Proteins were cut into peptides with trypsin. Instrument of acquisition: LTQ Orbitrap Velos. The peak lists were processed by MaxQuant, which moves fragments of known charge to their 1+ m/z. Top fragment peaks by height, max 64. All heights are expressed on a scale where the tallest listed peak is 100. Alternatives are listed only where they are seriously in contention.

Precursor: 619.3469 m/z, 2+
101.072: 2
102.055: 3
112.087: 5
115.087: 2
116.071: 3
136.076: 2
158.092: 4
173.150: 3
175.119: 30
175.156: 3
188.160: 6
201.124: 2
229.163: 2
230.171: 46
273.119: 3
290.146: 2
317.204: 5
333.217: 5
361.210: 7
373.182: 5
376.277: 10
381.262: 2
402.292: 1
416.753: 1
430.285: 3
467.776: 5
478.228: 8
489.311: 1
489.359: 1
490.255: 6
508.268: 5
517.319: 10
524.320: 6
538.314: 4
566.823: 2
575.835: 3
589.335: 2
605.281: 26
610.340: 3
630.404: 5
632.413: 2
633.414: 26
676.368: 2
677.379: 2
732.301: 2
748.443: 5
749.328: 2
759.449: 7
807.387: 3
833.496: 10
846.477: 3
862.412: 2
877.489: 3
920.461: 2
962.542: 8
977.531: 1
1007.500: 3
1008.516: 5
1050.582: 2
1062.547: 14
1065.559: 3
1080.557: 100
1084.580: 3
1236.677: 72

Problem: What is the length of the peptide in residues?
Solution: Its length is 7 residues.

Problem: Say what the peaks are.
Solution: y1 = 376.277 | y2 = 489.359 | y4 = 633.414 | y5 = 748.443 | y6 = 877.489 | b1 = 361.210 | b2 = 490.255 | b3 = 605.281 | b5 = 749.328 | b6 = 862.412 | b5-NH3 = 732.301 | a1 = 333.217 | prec-H2O(2+) = 610.340 | Imm-E = 102.055 | tag ion = 230.171

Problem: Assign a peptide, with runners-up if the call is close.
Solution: [TMT6plex]-MEN[Deamidated]GSLK[TMT6plex] (probable)

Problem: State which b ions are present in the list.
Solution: b1, b2, b3, b5 and b6.

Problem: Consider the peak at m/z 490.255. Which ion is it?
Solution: The ion b2 gives the peak at m/z 490.255; it corresponds to the first 2 residues (ME), charge 1+.

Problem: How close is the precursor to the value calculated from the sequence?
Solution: m/z (calc) = 619.3468; error = +0.2 ppm.